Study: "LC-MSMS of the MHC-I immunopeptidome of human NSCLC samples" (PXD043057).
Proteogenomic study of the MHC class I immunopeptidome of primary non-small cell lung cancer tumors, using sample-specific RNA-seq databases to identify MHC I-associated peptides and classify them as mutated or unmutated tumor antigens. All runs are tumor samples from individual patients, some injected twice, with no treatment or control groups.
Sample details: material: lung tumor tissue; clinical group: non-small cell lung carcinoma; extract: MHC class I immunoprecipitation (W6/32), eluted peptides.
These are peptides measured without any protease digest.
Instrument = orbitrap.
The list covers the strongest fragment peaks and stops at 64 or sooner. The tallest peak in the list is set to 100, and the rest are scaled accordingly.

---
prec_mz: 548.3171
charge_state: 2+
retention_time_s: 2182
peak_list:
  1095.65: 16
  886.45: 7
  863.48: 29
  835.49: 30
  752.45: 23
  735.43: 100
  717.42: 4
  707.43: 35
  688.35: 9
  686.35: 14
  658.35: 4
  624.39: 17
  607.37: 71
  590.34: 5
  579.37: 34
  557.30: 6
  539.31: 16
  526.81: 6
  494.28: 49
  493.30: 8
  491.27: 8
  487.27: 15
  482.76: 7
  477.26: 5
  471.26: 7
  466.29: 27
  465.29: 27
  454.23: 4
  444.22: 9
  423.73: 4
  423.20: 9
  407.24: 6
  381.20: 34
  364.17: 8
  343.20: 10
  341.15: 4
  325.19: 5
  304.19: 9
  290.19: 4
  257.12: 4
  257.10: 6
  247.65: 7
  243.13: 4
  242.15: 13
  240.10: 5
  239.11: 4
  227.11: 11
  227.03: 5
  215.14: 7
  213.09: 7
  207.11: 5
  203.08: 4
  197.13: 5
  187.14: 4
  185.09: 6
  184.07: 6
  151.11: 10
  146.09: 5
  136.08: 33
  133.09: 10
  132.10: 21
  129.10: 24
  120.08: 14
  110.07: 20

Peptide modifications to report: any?
Nope.

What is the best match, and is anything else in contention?
1. SRHILQQTL, probability 0.99

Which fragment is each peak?
| m/z | ion |
|---|---|
| 132.10 | y1 |
| 381.20 | b3 |
| 494.28 | b4 |
| 247.65 | b4^2 |
| 607.37 | b5 |
| 304.19 | b5^2 |
| 735.43 | b6 |
| 863.48 | b7 |
| 215.14 | y2-H2O |
| 343.20 | y3-H2O |
| 471.26 | y4-H2O |
| 227.11 | b2-NH3 |
| 364.17 | b3-NH3 |
| 477.26 | b4-NH3 |
| 590.34 | b5-NH3 |
| 717.42 | b6-H2O |
| 423.73 | b7-NH3^2 |
| 466.29 | a4 |
| 579.37 | a5 |
| 707.43 | a6 |
| 835.49 | a7 |
| 539.31 | prec-H2O^2 |
| 242.15 | int(LQ) |
| 257.12 | int(QQ) |
| 110.07 | Imm-H |

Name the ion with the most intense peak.
The peak at m/z 735.43 comes from b6, that is, the first 6 residues (SRHILQ), charge 1+.

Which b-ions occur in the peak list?
b3, b4, b5, b6 and b7.

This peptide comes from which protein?
NGFI-A-binding protein 2 (NAB2, Q15742), residues 451 to 459.

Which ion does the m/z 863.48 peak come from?
mz=863.48; ion=b7; description=the first 7 residues (SRHILQQ), charge 1+